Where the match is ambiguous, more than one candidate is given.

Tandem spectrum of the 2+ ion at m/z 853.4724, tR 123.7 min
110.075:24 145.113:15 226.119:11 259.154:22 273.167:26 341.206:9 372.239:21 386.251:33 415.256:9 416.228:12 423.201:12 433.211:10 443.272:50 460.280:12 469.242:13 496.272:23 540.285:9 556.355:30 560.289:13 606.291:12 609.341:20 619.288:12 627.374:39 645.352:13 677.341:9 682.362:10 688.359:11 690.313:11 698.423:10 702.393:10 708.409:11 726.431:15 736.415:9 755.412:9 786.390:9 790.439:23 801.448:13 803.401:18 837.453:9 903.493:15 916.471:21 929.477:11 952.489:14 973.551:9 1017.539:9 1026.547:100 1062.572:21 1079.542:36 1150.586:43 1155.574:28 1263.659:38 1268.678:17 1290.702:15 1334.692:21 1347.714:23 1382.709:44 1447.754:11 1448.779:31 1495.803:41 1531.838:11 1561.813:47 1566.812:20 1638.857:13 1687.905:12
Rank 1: [+144.1021]-NLALAYLIAGEGNSR
Conf.: confident
Mods: an iTRAQ 4-plex tag on the N-terminus | Mass error: +1.3 ppm | Intensity explained: 28% | Cleavages seen: 11 of 14 | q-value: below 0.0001 | Source protein: Aminopeptidase N (DN052_00110, A0A2W1K3T0) | Location: 684-698 | Neutral mass: 1704.930 Da | Order not fixed by the main ion series: G10-E11, G12-S14
Peak identities: {"259.154": "b1", "372.239": "b2", "433.211": "y4", "443.272": "b3", "540.285": "y10++", "556.355": "b4", "619.288": "y6", "690.313": "y7", "803.401": "y8", "916.471": "y9", "1079.542": "y10", "1150.586": "y11", "1263.659": "y12", "1334.692": "y13", "1531.838": "b14"}

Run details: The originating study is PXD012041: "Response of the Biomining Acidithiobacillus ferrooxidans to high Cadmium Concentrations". The sample derives from Acidithiobacillus ferrooxidans ATCC 53993. Digestion protease: trypsin. Acquisition was done on TripleTOF 5600.